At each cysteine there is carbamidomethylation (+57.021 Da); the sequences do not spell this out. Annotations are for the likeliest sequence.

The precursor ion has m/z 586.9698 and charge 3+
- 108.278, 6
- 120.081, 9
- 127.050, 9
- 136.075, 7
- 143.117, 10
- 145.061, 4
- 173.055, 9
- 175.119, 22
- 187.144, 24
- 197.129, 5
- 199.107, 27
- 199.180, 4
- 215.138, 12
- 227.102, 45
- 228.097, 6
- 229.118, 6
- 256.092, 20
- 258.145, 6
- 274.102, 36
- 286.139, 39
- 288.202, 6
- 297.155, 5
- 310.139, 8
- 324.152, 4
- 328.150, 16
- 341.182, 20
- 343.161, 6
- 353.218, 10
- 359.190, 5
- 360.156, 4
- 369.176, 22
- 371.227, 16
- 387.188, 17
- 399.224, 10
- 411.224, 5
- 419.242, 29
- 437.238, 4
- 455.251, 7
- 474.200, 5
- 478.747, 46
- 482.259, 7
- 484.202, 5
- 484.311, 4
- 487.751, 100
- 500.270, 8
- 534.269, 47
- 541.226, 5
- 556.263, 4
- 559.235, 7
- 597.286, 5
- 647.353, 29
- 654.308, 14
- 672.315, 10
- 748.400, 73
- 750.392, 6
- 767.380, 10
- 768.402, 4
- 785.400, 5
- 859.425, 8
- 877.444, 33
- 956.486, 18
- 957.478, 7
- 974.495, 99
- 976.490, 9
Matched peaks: 175.119 is y1 +R; 288.202 is y2 +L; 419.242 is y3 +M; 534.269 is y4 +D; 647.353 is y5 +L; 748.400 is y6 +T; 877.444 is y7 +E; 974.495 is y8 +P; 487.751 is y8^2; 173.055 is b2 +GD; 274.102 is b3 +T; 387.188 is b4 +L; 500.270 is b5 +I; 672.315 is b7 +DG; 785.400 is b8 +I; 859.425 is y7-H2O; 956.486 is y8-H2O; 478.747 is y8-H2O^2; 256.092 is b3-H2O; 369.176 is b4-H2O; 482.259 is b5-H2O; 597.286 is b6-H2O; 654.308 is b7-H2O; 145.061 is a2; 359.190 is a4; 187.144 is int. TL-CO; 197.129 is int. TL-H2O; 199.107 is int. PE-CO; 215.138 is int. TL; 227.102 is int. PE; 229.118 is int. ID; 286.139 is int. IDG; 310.139 is int. PET-H2O; 328.150 is int. PET; 360.156 is int. LDM; 399.224 is int. LIDG; 556.263 is int. PETLD
Shortlist:
#1 GDTLIDGIPETLDMLR, almost certain, 99%
Modifications: none; Molecular formula: C75H127N19O27S; Theoretical neutral mass: 1757.8870 Da; Mass error: +0.4 ppm

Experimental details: This one is from Marchantia polymorpha. Sample details: run type: fraction series; material: thallus with rhizoids; pooled conditions: Tak-1, Tak-2, Mpfer-1, Mpmri-1; extract: strong cation exchange fractionation; fraction: SCX fraction 6. Peptides were produced with trypsin as the protease. Precursors were fragmented using HCD; instrument: Q Exactive Plus.